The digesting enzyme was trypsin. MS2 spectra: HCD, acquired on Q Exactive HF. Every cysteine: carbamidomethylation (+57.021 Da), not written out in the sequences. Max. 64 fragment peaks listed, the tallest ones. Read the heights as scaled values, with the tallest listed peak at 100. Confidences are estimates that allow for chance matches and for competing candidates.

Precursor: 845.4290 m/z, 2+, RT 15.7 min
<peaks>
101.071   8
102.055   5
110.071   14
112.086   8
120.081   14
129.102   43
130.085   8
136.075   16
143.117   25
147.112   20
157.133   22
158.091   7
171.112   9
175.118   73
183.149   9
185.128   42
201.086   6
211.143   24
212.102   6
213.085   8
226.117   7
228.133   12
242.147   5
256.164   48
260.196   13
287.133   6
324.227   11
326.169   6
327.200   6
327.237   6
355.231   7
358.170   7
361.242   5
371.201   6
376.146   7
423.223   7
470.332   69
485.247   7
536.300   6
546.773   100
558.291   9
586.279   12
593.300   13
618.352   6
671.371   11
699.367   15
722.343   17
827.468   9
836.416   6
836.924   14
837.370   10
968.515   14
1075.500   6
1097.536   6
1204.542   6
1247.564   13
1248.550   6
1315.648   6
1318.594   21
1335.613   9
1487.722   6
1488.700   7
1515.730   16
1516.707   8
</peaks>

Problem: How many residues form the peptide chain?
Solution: 16 residues long.

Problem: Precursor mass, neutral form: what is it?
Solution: Using (m/z − 1.00728) × 2, the mass is 1688.843 Da.

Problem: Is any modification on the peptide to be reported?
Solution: No, none.

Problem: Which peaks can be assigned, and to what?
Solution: immonium E at 102.055 | immonium R-NH3 at 112.086 | immonium F at 120.081 | int(AV-CO) at 143.117 | a2 at 157.133 | y1-NH3 at 158.091 | int(AV) at 171.112 | y1 at 175.118 | b2 at 185.128 | int(EA) at 201.086 | int(VAG) at 228.133 | int(AVA) at 242.147 | b3 at 256.164 | y2-NH3 at 287.133 | a4 at 327.237 | b4 at 355.231 | y3-NH3 at 358.170 | int(DVR) at 371.201 | y9++ at 546.773 | y5 at 593.300 | y6 at 722.343 | precursor-H2O++ at 836.416 | y7 at 837.370 | b10 at 968.515 | y9-NH3 at 1075.500 | y11-NH3 at 1247.564 | b13 at 1315.648 | y12-NH3 at 1318.594 | y12 at 1335.613 | y14-H2O at 1487.722 | y14-NH3 at 1488.700 | b15 at 1515.730

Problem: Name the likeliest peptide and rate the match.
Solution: ALAVAGDVRDEAFAER
Match probability: 99%

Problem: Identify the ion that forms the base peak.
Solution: The ion at m/z 546.773 is y9++, corresponding to the last 9 residues (VRDEAFAER), charge 2+.

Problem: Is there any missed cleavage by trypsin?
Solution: Number missed: 1, directly after R9.

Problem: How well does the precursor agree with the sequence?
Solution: Theory gives m/z 845.4314; the error is then -2.8 ppm.

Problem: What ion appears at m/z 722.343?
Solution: You are looking at y6 at m/z 722.343, which corresponds to the last 6 residues (EAFAER), charge 1+.